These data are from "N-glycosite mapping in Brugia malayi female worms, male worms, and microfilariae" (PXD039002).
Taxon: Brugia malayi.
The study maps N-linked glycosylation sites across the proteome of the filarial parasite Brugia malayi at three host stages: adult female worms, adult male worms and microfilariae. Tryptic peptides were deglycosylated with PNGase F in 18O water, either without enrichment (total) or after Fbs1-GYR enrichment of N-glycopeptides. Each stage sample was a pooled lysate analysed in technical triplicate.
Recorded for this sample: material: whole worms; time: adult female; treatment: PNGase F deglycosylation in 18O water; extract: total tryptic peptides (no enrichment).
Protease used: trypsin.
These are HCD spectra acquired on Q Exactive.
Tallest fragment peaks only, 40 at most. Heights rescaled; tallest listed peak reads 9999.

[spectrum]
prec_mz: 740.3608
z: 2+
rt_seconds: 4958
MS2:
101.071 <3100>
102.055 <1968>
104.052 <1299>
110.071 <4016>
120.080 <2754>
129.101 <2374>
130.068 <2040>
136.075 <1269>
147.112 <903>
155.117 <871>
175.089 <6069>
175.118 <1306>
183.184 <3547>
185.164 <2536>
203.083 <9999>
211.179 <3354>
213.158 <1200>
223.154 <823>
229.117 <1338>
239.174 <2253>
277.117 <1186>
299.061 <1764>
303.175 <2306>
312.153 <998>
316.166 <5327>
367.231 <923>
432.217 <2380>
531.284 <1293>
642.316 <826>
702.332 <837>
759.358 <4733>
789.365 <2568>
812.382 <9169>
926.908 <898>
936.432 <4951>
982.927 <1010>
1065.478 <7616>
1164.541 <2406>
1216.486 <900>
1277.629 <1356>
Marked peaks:
175.118 → y_1
303.175 → y_3
432.217 → y_4
531.284 → y_5
789.365 → y_7
936.432 → y_8
1065.478 → y_9
1164.541 → y_10
1277.629 → y_11
203.083 → b_2
316.166 → b_3
642.316 → y_6-H2O
175.089 → a_2
185.164 → internal-LV-CO
213.158 → internal-LV
229.117 → internal-VE
277.117 → internal-EF
102.055 → imm(E)
104.052 → imm(M)
120.080 → imm(F)
Possible sequences:
1) MALVEFEEVEGAR | 0.99
Mods: none
Formula: C64H102N16O22S
Error: -0.3 ppm
Share of listed intensity explained: 57%
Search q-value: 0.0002
From protein: Bm2739 (bma-hrpl-1, A0A0I9N3M8)
Position in protein: 72-84
Protein's organism: Brugia malayi
Measured neutral mass: 1478.707 Da